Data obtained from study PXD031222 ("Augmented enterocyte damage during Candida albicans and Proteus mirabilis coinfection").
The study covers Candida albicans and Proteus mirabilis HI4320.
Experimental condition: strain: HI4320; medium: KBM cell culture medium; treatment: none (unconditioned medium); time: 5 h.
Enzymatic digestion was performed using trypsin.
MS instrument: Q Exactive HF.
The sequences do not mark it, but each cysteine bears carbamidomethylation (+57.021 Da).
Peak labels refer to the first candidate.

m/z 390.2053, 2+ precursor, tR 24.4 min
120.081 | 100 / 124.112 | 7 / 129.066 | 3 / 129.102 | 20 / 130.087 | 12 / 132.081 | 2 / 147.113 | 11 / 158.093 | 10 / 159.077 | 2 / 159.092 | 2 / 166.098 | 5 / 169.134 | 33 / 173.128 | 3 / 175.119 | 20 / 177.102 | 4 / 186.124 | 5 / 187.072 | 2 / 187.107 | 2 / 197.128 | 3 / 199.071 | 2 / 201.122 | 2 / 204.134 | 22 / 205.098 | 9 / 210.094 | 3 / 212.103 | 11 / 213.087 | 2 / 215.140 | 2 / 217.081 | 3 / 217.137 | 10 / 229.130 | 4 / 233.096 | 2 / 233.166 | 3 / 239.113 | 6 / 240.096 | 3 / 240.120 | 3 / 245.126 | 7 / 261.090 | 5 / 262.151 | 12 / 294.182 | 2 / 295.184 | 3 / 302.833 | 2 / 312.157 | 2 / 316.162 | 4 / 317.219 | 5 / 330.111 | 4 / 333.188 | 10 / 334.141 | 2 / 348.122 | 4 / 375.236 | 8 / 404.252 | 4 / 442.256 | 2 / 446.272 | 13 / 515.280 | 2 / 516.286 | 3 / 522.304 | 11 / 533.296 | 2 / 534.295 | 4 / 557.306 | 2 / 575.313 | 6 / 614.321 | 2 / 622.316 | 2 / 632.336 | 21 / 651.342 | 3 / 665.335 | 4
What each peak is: 120.081 (F immonium), 158.093 (y1-17), 159.077 (internal SA), 173.128 (internal IS-28), 175.119 (y1), 177.102 (a2), 187.072 (internal GE), 201.122 (internal IS), 205.098 (b2), 229.130 (y2-17), 316.162 (y3-17), 333.188 (y3), 334.141 (b3), 446.272 (y4), 557.306 (y5-18), 575.313 (y5), 614.321 (y6-18), 632.336 (y6)
ID: FGEISAR
Match probability: 0.99
Calculated mass: 778.3974 Da | Precursor mass error: -1.7 ppm | Share of listed intensity explained: 44% | Bond coverage: 5 of 6 | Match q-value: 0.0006 | Protein's organism: Proteus mirabilis | Order not shown by the fragments: S5-A6